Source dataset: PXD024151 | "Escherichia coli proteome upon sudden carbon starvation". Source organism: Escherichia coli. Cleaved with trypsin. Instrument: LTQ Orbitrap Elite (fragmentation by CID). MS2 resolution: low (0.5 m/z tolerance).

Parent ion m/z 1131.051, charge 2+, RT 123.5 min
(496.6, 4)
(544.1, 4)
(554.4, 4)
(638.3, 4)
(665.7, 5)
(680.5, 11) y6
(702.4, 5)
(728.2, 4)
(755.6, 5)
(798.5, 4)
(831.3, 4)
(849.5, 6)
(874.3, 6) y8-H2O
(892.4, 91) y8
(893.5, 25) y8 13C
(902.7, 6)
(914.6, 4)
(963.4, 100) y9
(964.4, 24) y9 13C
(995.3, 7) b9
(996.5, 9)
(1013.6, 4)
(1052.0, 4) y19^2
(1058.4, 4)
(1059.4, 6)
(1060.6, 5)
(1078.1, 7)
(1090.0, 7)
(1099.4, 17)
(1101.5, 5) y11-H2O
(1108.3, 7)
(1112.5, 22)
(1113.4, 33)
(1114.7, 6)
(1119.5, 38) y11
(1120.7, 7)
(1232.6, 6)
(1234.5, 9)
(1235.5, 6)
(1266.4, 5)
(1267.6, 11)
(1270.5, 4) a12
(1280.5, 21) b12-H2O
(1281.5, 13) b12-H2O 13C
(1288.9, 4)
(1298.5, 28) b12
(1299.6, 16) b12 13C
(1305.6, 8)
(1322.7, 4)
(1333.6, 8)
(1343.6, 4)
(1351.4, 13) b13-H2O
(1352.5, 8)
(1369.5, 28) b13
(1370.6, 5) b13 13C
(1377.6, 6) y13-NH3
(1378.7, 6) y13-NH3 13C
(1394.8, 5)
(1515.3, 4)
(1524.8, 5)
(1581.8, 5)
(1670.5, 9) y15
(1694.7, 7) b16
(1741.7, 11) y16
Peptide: TGTLFAM[Oxidation]EQM[Oxidation]GVAPDLTTFAK
How sure: confident, 99%
Molecular formula: C99H157N23O33S2
Theoretical neutral mass: 2260.0756 Da
Explained intensity: 63%
Organism: Escherichia coli
Measured neutral mass: 2260.087 Da